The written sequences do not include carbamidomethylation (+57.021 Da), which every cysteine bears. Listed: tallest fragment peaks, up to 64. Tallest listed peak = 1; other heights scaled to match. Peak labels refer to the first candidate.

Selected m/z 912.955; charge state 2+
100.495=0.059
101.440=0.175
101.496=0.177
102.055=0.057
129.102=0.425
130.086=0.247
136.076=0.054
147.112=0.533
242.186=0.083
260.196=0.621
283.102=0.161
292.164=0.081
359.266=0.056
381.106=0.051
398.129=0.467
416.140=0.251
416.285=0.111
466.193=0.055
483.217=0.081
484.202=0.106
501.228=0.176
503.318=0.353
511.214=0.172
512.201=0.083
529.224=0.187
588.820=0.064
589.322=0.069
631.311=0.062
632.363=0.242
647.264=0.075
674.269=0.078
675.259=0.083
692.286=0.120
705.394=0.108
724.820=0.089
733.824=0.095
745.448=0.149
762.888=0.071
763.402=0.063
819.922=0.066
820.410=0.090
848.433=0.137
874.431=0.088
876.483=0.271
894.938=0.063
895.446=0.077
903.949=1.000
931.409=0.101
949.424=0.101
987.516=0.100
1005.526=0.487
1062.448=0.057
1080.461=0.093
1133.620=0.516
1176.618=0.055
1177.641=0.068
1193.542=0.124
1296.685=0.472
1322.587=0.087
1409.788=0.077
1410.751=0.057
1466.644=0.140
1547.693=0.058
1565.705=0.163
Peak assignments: 102.055 [a1] | 129.102 [y1-H2O] | 130.086 [y1-NH3] | 136.076 [imm(Y)] | 147.112 [y1] | 242.186 [y2-H2O] | 260.196 [y2] | 283.102 [b3-H2O] | 292.164 [internal-YK] | 359.266 [y3] | 398.129 [b4-H2O] | 416.140 [b4] | 416.285 [y4] | 501.228 [a5] | 503.318 [y5] | 511.214 [b5-H2O] | 512.201 [b5-NH3] | 529.224 [b5] | 632.363 [y6] | 674.269 [b6-H2O] | 675.259 [b6-NH3] | 692.286 [b6] | 705.394 [y12++] | 724.820 [b13-H2O++] | 733.824 [b13++] | 745.448 [y7] | 819.922 [y14++] | 848.433 [y15++] | 876.483 [y8] | 903.949 [parent-H2O++] | 931.409 [b8-H2O] | 949.424 [b8] | 987.516 [y9-H2O] | 1005.526 [y9] | 1062.448 [b9-H2O] | 1080.461 [b9] | 1133.620 [y10] | 1193.542 [b10] | 1296.685 [y11] | 1322.587 [b11] | 1466.644 [b13] | 1547.693 [b14-H2O] | 1565.705 [b14]
Match: EGNDLYKEMIESGVIK
ID confidence: 0.99
Mods: none
Monoisotopic mass: 1823.8975 Da
Explained intensity: 84%
Cleavages seen: 14 of 15
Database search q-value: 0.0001
Protein: ATP synthase subunit beta (AXG93_1502s1050, A0A176WFE7)
Order not fixed by the main ion series: N3-D4

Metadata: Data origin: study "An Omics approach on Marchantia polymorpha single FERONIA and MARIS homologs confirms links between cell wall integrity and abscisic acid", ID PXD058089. The sample comes from Marchantia polymorpha. Sample details: run type: fraction series; material: thallus with rhizoids; pooled conditions: Tak-1, Tak-2, Mpfer-1, Mpmri-1; extract: strong cation exchange fractionation; fraction: SCX fraction 7. The protease here was trypsin. These are HCD spectra acquired on Q Exactive Plus.